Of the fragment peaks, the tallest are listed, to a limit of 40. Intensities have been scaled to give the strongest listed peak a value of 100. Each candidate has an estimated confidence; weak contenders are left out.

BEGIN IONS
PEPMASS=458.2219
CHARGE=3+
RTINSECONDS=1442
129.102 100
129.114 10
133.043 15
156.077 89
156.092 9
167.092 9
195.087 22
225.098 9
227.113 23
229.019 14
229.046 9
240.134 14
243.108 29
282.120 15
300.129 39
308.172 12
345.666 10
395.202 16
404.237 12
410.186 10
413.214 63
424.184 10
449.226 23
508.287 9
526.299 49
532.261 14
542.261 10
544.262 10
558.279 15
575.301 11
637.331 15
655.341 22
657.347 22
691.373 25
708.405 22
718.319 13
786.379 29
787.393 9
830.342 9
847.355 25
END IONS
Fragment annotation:
b(2)²⁺ 129.102
immonium C(cam) 133.043
int. GH-CO 167.092
int. GH 195.087
y(2)-H2O 225.098
y(2) 243.108
y(3)-H2O 282.120
y(3) 300.129
int. LGH 308.172
y(4)-H2O 395.202
y(4) 413.214
b(7)²⁺ 424.184
y(5)-H2O 508.287
y(5) 526.299
b(5) 558.279
y(6)-H2O 637.331
y(6) 655.341
b(6) 718.319
b(7)-NH3 830.342
b(7) 847.355
Candidate sequences:
1. KKGDEC[Carbamidomethyl]ELLGHS (confidence 0.99)
Modifications: carbamidomethylation on C6
Calculated mass: 1371.6453 Da
Error: -1.0 ppm
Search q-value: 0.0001
Source protein: Elongation factor Tu, mitochondrial (TUFM, P49411)
Species: Homo sapiens
Stretches of unproven order: G3-E5, H11-S12

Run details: This sample is of Homo sapiens origin. Sample details: material: frontal cortex; clinical group: Alzheimer's disease. Enzymatic digestion was performed using Lys-N. For these measurements the instrument was Orbitrap Eclipse and fragmentation was done by HCD.